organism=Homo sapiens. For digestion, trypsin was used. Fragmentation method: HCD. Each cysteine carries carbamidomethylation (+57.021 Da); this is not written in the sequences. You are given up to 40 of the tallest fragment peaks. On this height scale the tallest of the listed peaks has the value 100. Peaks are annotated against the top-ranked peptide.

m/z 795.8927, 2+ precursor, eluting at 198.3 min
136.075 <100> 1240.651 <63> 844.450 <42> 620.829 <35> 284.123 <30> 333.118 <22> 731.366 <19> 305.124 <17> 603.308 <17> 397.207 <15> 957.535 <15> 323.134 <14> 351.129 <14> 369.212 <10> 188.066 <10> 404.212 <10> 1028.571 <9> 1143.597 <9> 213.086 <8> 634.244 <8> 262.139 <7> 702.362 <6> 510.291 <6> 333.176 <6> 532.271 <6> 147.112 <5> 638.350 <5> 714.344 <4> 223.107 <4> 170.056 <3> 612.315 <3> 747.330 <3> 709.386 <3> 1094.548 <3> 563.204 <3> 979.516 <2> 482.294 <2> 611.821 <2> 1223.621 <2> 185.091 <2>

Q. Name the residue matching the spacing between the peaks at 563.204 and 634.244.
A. A difference of 71.040 is observed; it matches alanine (A), residue mass 71.037.

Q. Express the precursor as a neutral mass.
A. 1589.771 Da, which is the difference m/z − 1.00728 multiplied by 2.

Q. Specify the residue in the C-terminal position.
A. Lysine [K].

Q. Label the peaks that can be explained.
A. 147.11 y(1), 262.14 y(2), 333.18 y(3), 404.21 y(4), 532.27 y(5), 603.31 y(6), 731.37 y(7), 844.45 y(8), 957.54 y(9), 1028.57 y(10), 1143.60 y(11), 1240.65 y(12), 620.83 y(12)²⁺, 702.36 y(13)²⁺, 188.07 b(2), 351.13 b(3), 563.20 b(5), 634.24 b(6), 747.33 b(7), 714.34 y(7)-NH3, 1223.62 y(12)-NH3, 611.82 y(12)-H2O²⁺, 612.32 y(12)-NH3²⁺, 170.06 b(2)-H2O, 333.12 b(3)-H2O, 323.13 a(3), 185.09 int(PD-CO), 213.09 int(PD), 284.12 int(PDA), 397.21 int(PDAI), 510.29 int(PDAIL), 638.35 int(PDAILQ), 136.08 Imm-Y

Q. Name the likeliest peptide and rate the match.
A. (+43.01)-GSYPDAILQAQAADK 99%

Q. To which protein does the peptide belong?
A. Plasminogen activator inhibitor 2 (SERPINB2, P05120), residues 88 to 102.

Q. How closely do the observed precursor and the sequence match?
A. The calculated m/z is 795.8916, so the error is +1.4 ppm.

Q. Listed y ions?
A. y1, y2, y3, y4, y5, y6, y7, y8, y9, y10, y11, y12 and y13.